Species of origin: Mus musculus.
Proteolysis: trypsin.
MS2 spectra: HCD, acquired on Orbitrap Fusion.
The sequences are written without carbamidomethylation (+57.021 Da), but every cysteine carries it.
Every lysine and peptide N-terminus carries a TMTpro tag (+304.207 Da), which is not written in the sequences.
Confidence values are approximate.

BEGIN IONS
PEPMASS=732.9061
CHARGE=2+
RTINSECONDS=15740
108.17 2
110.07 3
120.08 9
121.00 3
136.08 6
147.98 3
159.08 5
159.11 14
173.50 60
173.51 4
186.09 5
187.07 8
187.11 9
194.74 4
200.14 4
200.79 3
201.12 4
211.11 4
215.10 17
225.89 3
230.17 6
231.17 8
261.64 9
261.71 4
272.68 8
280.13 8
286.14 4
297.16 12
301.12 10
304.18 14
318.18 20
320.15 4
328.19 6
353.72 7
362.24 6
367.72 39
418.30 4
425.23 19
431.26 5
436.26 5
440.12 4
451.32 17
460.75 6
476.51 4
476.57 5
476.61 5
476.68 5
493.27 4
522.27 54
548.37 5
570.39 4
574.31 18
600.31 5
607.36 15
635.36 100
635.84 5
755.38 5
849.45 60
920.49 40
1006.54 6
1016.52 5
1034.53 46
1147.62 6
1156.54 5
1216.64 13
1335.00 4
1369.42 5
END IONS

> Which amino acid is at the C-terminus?
Leucine or isoleucine (L/I)

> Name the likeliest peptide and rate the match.
GCIVDANLSVL
Match confidence: firm, 99%
Could also be: n/a

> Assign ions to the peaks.
635.36,b3
849.45,b5
522.27,b2
1034.53,b7
920.49,b6
215.10,int VD
607.36,a3
159.11,int SV-CO
1216.64,b9-H2O
301.12,int DAN
187.11,int SV
231.17,y2
187.07,int DA
328.19,int IVD
1006.54,a7
1147.62,b8
362.24,b1
1016.52,b7-H2O
159.08,int DA-CO
186.09,int AN
201.12,int LS
286.14,int VDA

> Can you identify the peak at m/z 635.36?
m/z: 635.36 | Ion: b3 | Description: the first 3 residues (GCI), charge 1+

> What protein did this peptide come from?
Small ribosomal subunit protein eS6 (Rps6, P62754), residues 99 to 109.

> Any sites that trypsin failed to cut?
Missed cleavages: none.

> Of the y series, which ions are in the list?
y2.